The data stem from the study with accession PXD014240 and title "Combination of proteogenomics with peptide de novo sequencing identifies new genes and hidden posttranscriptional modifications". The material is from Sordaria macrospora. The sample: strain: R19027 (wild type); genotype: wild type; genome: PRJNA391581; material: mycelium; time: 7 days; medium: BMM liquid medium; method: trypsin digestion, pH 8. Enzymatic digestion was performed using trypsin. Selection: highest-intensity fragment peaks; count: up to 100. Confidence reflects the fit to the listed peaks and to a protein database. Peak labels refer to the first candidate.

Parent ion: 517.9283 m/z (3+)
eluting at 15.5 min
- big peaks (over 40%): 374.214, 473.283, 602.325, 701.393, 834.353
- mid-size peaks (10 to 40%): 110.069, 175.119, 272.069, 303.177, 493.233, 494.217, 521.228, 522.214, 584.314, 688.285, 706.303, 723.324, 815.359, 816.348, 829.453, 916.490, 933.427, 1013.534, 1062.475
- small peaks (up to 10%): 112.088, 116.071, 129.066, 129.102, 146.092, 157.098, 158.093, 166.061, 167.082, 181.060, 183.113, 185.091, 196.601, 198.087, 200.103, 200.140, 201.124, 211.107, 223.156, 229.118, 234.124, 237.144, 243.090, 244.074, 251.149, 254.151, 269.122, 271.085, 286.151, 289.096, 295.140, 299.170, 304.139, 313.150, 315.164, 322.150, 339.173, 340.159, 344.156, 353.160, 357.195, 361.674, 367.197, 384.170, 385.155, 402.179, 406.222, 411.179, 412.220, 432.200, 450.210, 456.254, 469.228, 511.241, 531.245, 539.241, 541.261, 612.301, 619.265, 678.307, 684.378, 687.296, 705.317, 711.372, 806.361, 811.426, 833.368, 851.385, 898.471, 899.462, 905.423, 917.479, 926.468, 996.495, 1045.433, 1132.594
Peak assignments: immonium H at 110.069; immonium R-NH3 at 112.088; int PS-CO at 157.098; y1-NH3 at 158.093; int PS-H2O at 167.082; y1 at 175.119; int PS at 185.091; int AQ at 200.103; int VE-CO at 201.124; int VE-H2O at 211.107; int IH-CO at 223.156; int VE at 229.118; y4^2 at 237.144; int IH at 251.149; b2-H2O at 271.085; b2-NH3 at 272.069; y2-NH3 at 286.151; b2 at 289.096; int PSQ-H2O at 295.140; int VAQ at 299.170; y2 at 303.177; int HPS-H2O at 304.139; int PSQ at 313.150; int SQV at 315.164; int HPS at 322.150; b6-H2O^2 at 353.160; y3 at 374.214; b3-H2O at 384.170; b3-NH3 at 385.155; b3 at 402.179; y7-H2O^2 at 406.222; int C(cam)IH at 411.179; int PSQV at 412.220; int HPSQ at 450.210; y4-NH3 at 456.254; y4 at 473.283; a4 at 511.241; b4-H2O at 521.228; b4-NH3 at 522.214; b9-H2O^2 at 531.245; b4 at 539.241; int PSQVE at 541.261; y5-H2O at 584.314; y5 at 602.325; b5-NH3 at 619.265; y6 at 701.393; b6-H2O at 705.317; b6-NH3 at 706.303; b6 at 723.324; y7 at 829.453; b7-H2O at 833.368; b7-NH3 at 834.353; b7 at 851.385; y8-H2O at 898.471; y8-NH3 at 899.462; y8 at 916.490; b8-NH3 at 933.427; y9 at 1013.534; b9-NH3 at 1062.475; y10-H2O at 1132.594
Suggested sequence: QC(cam)IHPSQVEVAQR
Posterior probability: 0.99
Mods: carbamidomethylation on C2
Monoisotopic mass: 1550.7624 Da
Cleavages seen: 11 of 12
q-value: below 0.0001
From protein: HpcH/HpaI aldolase/citrate lyase domain-containing protein (SMACR_04284, A0A8S9A2R5)
Residues: 235-247
Measured neutral mass: 1550.763 Da